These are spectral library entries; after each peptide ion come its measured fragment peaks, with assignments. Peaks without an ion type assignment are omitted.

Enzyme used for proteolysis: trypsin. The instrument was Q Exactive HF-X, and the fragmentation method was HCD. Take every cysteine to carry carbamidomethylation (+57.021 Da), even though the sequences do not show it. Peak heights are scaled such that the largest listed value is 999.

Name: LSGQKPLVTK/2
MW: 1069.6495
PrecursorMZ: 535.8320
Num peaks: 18
84.082 325 Imm-K-NH3
86.097 696 Imm-L/I
101.072 137 Imm-Q
129.103 999 y1-H2O
130.087 258 y1-NH3
147.113 578 y1
173.129 313 a2
201.123 319 b2
230.151 108 a3
240.134 128 b3-H2O
248.161 565 y2
435.774 267 y8²⁺
479.291 756 y9²⁺
557.365 425 y5
685.464 198 y6
823.504 117 b8
870.539 197 y8
957.572 146 y9
Probability correct: 99%